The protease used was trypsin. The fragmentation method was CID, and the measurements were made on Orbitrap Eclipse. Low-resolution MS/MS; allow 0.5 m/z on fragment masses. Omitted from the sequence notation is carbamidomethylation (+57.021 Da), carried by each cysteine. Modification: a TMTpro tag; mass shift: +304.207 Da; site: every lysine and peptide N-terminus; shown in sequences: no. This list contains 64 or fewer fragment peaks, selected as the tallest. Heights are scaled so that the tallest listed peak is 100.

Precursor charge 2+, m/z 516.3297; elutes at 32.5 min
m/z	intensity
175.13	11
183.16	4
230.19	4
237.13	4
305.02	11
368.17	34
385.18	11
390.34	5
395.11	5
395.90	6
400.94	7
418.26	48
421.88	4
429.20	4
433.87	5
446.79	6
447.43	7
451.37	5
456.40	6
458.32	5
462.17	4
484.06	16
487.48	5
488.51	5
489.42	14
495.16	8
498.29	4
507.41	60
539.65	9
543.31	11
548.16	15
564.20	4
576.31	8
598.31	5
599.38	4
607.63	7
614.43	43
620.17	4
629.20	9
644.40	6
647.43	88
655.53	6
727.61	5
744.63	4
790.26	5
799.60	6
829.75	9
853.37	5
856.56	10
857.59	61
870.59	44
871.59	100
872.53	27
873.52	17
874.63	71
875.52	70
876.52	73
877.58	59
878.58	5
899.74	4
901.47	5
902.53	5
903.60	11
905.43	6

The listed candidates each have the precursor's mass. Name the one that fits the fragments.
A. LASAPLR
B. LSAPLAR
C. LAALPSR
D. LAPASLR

A: LASAPLR. Totals of matched b and y ions: 11 for A, 6 for B, 7 for C and 7 for D.

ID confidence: very high
Fragment matches: y1 +R at 175.13, y3 +PL at 385.18, y4 +A at 456.40, y5 +S at 543.31, y6 +A at 614.43, b1 +L at 418.26, b2 +A at 489.42, b3 +S at 576.31, b4 +A at 647.43, b6 +PL at 857.59, a1 at 390.34, p-H2O 2+ at 507.41